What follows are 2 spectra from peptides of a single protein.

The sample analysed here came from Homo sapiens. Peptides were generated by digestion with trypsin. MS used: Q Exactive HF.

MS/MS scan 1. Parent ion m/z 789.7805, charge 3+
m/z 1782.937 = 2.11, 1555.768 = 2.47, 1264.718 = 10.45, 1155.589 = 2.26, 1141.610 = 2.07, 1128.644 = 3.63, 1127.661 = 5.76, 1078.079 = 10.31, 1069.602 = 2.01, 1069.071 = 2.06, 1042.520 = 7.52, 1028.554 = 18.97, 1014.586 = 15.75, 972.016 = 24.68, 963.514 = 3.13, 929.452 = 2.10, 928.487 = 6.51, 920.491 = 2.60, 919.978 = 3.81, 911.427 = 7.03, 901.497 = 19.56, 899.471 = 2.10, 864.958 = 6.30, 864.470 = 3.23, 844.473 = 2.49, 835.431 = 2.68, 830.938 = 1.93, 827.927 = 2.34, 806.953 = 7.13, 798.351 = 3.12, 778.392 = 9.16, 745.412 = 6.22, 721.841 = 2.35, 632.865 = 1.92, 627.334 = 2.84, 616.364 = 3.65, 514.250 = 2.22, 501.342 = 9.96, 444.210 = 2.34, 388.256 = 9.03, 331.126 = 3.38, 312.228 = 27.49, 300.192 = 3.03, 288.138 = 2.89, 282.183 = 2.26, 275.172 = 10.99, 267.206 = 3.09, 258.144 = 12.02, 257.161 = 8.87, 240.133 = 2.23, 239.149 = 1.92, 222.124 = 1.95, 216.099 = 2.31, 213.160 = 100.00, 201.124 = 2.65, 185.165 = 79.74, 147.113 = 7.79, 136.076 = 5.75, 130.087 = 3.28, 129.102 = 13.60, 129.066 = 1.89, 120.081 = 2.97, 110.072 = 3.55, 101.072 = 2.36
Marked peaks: y1 +K (147.113), y2 +Q (275.172), y3 +L (388.256), y4 +L (501.342), y5 +D (616.364), y6 +E (745.412), y7 +V (844.473), y8 +G (901.497), y9 +L (1014.586), y10 +L (1127.661), y11 +H (1264.718), y11^2 (632.865), y14^2 +YGK (806.953), y15^2 +D (864.470), y16^2 +Q (928.487), y17^2 +S (972.016), y18^2 +L (1028.554), y19^2 +V (1078.079), b2 +VL (213.160), b3 +V (312.228), y1-18 (129.102), y1-17 (130.087), y2-18 (257.161), y2-17 (258.144), y16-17^2 (919.978), y17-17^2 (963.514), y19-18^2 (1069.071), a2 (185.165), int. LS (201.124), int. SQ (216.099), int. VLS-18 (282.183), int. VLS (300.192), int. SQD (331.126), int. LSQD (444.210), imm(Q) (101.072), imm(H) (110.072), imm(Y) (136.076)
Peptide candidates:
1. VLVLSQDYGKHLLGVEDLLQK	secure, 99%

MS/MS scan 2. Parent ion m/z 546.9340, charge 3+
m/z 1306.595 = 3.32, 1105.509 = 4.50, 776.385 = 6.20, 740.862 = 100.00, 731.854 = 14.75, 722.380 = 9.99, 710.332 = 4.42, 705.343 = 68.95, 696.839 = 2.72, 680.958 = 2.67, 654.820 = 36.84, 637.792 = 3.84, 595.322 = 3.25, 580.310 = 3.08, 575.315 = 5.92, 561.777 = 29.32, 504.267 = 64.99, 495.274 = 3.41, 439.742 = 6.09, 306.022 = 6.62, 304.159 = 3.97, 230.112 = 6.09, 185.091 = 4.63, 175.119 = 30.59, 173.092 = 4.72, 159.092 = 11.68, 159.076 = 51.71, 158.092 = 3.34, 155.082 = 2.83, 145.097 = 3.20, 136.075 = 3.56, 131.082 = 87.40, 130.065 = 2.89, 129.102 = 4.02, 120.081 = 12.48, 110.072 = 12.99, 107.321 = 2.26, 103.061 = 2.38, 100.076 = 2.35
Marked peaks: y1 +R (175.119), y2 +E (304.159), y5 +SAL (575.315), y6 +F (722.380), y7^2 +R (439.742), y8^2 +E (504.267), y9^2 +D (561.777), y10^2 +W (654.820), y11^2 +T (705.343), y12^2 +A (740.862), y13^2 +A (776.385), b2 +SA (159.076), b3 +A (230.112), y1-17 (158.092), y9-17 (1105.509), y11-17^2 (696.839), y12-18^2 (731.854), a2 (131.082), int. AT-28 (145.097), int. AT-18 (155.082), int. AT (173.092), imm(F) (120.081), imm(W) (159.092)
Peptide candidates:
1. SAATWDERFSALER	secure, 99%

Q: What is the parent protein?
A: Spectrin beta chain, non-erythrocytic 1 (SPTBN1, Q01082).